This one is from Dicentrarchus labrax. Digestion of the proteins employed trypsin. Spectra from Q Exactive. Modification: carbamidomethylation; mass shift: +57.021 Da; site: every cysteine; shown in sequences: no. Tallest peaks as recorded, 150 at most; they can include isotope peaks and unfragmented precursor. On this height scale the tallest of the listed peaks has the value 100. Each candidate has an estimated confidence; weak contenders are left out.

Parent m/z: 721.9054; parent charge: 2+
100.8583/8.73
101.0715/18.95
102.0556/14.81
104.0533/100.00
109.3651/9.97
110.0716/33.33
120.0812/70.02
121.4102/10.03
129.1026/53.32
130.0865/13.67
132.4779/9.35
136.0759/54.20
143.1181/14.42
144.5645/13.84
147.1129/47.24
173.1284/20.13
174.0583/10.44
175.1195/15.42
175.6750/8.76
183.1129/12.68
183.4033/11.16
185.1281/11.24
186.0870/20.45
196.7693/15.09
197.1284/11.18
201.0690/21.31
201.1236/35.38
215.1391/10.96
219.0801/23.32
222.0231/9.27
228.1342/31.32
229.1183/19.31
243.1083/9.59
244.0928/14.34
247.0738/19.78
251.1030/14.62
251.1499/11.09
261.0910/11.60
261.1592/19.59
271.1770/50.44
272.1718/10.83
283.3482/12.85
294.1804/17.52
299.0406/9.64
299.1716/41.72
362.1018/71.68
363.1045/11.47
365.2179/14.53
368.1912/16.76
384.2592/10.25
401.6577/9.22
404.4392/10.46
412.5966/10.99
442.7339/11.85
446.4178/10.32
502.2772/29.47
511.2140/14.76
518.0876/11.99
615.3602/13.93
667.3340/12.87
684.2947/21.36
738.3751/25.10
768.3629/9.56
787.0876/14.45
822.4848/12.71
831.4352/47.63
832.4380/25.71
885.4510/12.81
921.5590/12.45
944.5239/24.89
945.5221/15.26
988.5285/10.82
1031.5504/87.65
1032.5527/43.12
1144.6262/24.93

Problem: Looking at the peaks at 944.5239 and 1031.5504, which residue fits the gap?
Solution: For a gap of 87.0265, the match is serine (S), with residue mass 87.0320.

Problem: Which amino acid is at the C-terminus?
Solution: Lysine, written K.

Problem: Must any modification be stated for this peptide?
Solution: No, nothing to report.

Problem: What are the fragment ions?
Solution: y1 +K (147.1129) | y2 +F (294.1804) | y3 +A (365.2179) | y4 +H (502.2772) | y5 +L (615.3602) | y7 +SE (831.4352) | y8 +L (944.5239) | y9 +S (1031.5504) | y10 +I (1144.6262) | b3 +AGG (186.0870) | b4 +L (299.1716) | y1-H2O (129.1026) | y1-NH3 (130.0865) | a2 (101.0715) | a4 (271.1770) | int GGL (228.1342) | immonium E (102.0556) | immonium H (110.0716) | immonium F (120.0812) | y7 13C (832.4380) | y8 13C (945.5221) | y9 13C (1032.5527)

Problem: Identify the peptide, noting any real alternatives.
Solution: AGGLISLSELHAFK
Probability correct: 0.99
Could also be: -

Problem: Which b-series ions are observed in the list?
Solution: b3 and b4.

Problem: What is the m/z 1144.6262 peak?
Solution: m/z 1144.6262: y10, the last 10 residues (ISLSELHAFK), charge 1+.